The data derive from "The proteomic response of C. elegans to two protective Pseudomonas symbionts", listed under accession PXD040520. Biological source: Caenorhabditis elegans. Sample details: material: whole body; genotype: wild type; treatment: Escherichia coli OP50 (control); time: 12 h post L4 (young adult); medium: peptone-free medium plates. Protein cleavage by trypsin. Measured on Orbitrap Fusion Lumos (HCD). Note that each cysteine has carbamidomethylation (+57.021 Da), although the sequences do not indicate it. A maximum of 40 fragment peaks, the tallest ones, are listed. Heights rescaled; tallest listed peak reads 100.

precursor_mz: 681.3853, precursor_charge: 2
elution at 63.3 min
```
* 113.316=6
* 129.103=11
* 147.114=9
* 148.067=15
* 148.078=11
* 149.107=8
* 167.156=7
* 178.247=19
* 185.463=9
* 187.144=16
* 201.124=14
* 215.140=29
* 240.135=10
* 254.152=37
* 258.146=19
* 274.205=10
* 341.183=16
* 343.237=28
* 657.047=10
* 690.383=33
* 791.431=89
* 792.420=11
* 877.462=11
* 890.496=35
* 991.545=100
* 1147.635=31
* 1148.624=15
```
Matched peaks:
- 147.114: y1
- 690.383: y7
- 791.431: y8
- 890.496: y9
- 991.545: y10
- 1147.635: y12
- 215.140: b2
- 129.103: y1-H2O
- 254.152: b3-H2O
- 187.144: a2
- 201.124: VT internal
- 240.135: TGV-H2O internal
- 258.146: TGV internal
ID: LTGVTVTGAQTSVK
Conf.: 90%
Not ruled out: none
PTMs: none; Elemental formula: C58H104N16O21; Calculated monoisotopic mass: 1360.7562 Da; Mass error: -0.1 ppm; Matched intensity: 71%; Species: Caenorhabditis elegans